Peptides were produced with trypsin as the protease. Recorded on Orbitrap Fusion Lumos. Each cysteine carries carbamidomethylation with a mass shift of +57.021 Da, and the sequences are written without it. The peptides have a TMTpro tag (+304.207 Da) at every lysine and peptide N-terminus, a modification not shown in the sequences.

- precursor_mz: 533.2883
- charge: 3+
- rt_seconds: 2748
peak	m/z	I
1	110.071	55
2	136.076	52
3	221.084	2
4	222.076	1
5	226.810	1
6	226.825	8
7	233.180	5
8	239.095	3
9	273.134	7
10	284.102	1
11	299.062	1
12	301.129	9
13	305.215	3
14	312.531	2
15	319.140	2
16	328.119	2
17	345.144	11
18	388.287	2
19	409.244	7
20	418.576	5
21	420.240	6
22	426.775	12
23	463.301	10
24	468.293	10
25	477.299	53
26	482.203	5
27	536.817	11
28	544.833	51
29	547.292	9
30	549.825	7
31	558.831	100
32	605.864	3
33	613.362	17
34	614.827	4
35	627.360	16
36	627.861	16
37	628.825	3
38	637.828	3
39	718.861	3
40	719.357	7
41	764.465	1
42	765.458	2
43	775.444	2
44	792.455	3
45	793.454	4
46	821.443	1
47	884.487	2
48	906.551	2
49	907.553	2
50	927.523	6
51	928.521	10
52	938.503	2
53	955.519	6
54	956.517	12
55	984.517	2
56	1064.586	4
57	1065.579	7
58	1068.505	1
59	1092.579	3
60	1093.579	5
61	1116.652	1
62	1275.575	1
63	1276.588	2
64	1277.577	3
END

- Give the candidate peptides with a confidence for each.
  DKTYHYY
Conf.: 0.90

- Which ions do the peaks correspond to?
  b4++ (558.831); Imm-H (110.071); b3++ (477.299); Imm-Y (136.076); b5++ isotope (627.861); b5++ (627.360); b2++ (426.775); y2 (345.144); b3-H2O++ (468.293); internal YH (301.129); b4-H2O++ (549.825); internal YH-CO (273.134); b1 (420.240); y3 (482.203); cleaved tag (305.215); b4 (1116.652)

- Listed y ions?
  y2 and y3.

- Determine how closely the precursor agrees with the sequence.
  Error in ppm: -0.2 (calculated m/z 533.2884).

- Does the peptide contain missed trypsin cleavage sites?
  1, on the C-terminal side of K2.